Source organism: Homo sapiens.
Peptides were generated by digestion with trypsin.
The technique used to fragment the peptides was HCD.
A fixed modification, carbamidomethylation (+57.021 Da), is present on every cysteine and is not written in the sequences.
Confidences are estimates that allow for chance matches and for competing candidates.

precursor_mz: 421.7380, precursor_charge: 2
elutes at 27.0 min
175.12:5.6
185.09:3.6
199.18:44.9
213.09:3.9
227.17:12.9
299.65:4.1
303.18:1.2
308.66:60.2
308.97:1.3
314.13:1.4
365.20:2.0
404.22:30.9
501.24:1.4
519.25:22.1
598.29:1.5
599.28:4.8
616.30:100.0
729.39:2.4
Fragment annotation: 175.12 is y1 | 185.09 is internal PD-CO | 199.18 is a2 | 213.09 is internal PD | 227.17 is b2 | 299.65 is y5-H2O(2+) | 303.18 is y2 | 308.66 is y5(2+) | 314.13 is internal PDT | 365.20 is y6(2+) | 404.22 is y3 | 501.24 is y4-H2O | 519.25 is y4 | 598.29 is y5-H2O | 599.28 is y5-NH3 | 616.30 is y5 | 729.39 is y6
Rank 1: ILPDTQR
Confidence: very high
Elemental formula: C36H63N11O12
Monoisotopic mass: 841.4658 Da
Precursor mass error: -5.1 ppm
Share of listed intensity explained: 100%
Bond coverage: 6 of 6
From protein: Protocadherin alpha-C2 (PCDHAC2, Q9Y5I4)
Order not shown by the fragments: none